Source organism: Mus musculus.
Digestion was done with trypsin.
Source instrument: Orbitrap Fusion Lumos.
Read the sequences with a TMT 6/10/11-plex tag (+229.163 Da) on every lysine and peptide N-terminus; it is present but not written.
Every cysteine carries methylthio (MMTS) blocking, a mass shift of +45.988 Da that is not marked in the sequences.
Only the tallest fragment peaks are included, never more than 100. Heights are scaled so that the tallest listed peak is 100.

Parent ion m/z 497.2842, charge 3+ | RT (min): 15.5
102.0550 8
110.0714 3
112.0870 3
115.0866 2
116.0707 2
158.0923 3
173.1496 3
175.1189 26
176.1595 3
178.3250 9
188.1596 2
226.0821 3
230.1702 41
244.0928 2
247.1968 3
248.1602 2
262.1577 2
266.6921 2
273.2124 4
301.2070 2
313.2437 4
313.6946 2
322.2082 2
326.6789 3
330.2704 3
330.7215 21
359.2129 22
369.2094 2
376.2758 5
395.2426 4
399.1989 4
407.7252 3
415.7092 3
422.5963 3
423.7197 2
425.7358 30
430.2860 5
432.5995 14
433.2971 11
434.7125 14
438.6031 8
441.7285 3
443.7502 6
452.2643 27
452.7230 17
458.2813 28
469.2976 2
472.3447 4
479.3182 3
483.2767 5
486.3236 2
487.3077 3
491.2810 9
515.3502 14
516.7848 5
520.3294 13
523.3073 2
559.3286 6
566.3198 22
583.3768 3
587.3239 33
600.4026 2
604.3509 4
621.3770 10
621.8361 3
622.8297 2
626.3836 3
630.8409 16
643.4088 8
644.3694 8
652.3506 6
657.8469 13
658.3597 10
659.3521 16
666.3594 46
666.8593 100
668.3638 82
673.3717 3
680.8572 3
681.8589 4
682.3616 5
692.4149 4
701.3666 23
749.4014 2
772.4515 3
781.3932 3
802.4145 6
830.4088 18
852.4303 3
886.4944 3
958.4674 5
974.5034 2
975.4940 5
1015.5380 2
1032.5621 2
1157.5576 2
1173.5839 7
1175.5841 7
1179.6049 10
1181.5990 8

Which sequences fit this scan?
EVENEQKR
Estimated confidence: 99%
Competing matches: none in contention

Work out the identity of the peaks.
102.0550 E immonium
112.0870 R-NH3 immonium
158.0923 y1-NH3
175.1189 y1
230.1702 whole tag
266.6921 y2^2
322.2082 y3-NH3^2
330.7215 y3^2
359.2129 b1
395.2426 y4^2
430.2860 a2
443.7502 y5-NH3^2
452.2643 y5^2
458.2813 b2
491.2810 parent-H2O^3
515.3502 y2-NH3
516.7848 y6^2
559.3286 a3
566.3198 y7^2
587.3239 b3
643.4088 y3-NH3
673.3717 a4
701.3666 b4
772.4515 y4-NH3
802.4145 a5
830.4088 b5
886.4944 y5-NH3
958.4674 b6
1015.5380 y6-NH3
1032.5621 y6